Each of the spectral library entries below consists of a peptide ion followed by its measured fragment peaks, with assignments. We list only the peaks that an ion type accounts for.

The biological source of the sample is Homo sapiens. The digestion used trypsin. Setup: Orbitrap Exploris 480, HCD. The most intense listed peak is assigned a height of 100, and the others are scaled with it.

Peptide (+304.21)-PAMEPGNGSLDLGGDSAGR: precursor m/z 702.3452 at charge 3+
733.39 100 b4
619.28 68 y7
473.30 66 b2
604.34 56 b3
732.36 50 y8
390.21 44 y4
847.39 43 y9
305.21 24 whole tag
175.12 20 y1
705.39 20 a4
269.12 17 internal PGN
562.26 15 y6
960.48 15 y10
155.08 14 internal PG
576.35 14 a3
445.31 12 a2
1104.53 11 y12
326.15 10 internal PGNG
1047.50 9 y11
158.09 8 y1-NH3
201.12 8 internal SL
215.11 6 y2-NH3
887.46 6 b6
1275.60 6 y14
172.07 6 internal GN
112.09 5 immonium R-NH3
1218.57 5 y13
232.14 5 y2
Confidence: very high, 99%

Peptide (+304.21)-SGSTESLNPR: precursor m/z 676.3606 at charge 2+
255.15 100 y2-NH3
305.21 87 whole tag
175.12 79 y1
272.17 73 y2
586.33 71 y5
853.42 44 b6
369.19 43 y3-NH3
766.39 35 b5
112.09 32 immonium R-NH3
158.09 26 y1-NH3
835.41 22 b6-H2O
960.47 21 y9
499.30 18 y4
1080.55 18 b8
392.25 17 b1
966.51 16 b7
816.42 15 y7
386.21 14 y3
715.37 13 y6
536.30 13 b3
637.35 12 b4
Confidence: very high, 99%

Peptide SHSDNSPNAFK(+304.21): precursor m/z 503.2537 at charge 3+
451.32 100 y1
120.08 80 immonium F
225.10 52 b2
628.23 33 b6
598.39 32 y2
610.22 30 b6-H2O
212.10 27 internal PN
110.07 19 immonium H
541.20 14 b5
305.21 12 whole tag
669.43 11 y3
427.16 10 b4
312.13 10 b3
197.10 8 a2
839.33 8 b8
283.14 7 internal PNA
523.19 6 b5-H2O
611.21 4 b6-NH3
184.11 4 internal PN-CO
783.47 4 y4
305.61 4 b6-H2O(2+)
600.24 4 a6
299.70 4 y2(2+)
404.14 3 internal SDNS
314.62 3 b6(2+)
294.12 3 b3-H2O
207.09 3 b2-H2O
Confidence: very high, 99%

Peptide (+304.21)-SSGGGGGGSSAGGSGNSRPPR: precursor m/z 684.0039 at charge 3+
369.22 100 y3
938.93 61 b20(2+) 13C
967.47 48 y10-NH3
175.12 43 y1
938.43 30 b20(2+)
1038.51 26 y11-NH3
352.20 25 y3-NH3
112.09 23 immonium R-NH3
829.88 22 y20(2+)
910.45 22 y9-NH3
821.41 21 b8
766.40 19 y7-NH3
678.00 18 p-H2O(3+)
392.25 17 b1
305.22 17 whole tag
707.37 15 b6
786.37 15 y19(2+)
984.50 14 y10
595.33 13 y5-NH3
853.43 13 y8-NH3
1525.65 13 b17
908.45 12 b9
479.28 12 b2
841.40 12 b18(2+)
1641.73 12 y20-NH3
508.30 11 a3
255.15 11 y2-NH3
929.93 11 b20-NH3(2+)
1125.54 11 y12-NH3
757.86 10 y18(2+)
157.11 10 y1-H2O
Confidence: very high, 99%